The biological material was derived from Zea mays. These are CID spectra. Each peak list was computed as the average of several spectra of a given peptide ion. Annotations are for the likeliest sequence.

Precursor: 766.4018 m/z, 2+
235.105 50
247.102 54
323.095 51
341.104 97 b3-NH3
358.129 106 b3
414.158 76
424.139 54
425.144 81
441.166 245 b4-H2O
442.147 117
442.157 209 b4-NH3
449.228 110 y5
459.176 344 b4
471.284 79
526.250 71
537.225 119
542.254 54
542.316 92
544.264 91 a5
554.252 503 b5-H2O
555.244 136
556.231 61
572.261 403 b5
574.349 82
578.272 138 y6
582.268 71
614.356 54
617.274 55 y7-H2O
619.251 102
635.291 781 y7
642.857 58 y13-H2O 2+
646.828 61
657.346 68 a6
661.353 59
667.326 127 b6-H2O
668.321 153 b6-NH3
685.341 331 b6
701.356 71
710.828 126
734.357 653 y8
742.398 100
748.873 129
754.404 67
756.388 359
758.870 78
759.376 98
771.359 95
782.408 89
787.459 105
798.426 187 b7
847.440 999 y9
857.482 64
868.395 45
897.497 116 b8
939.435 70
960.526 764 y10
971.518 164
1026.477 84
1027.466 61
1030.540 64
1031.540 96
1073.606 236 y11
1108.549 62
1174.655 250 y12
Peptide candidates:
* DNQTLILVGETGSGK	almost certain, 99%
Modifications: none | Molecular formula: C64H110N18O25 | Monoisotopic mass: 1530.7890 Da | Intensity explained: 66%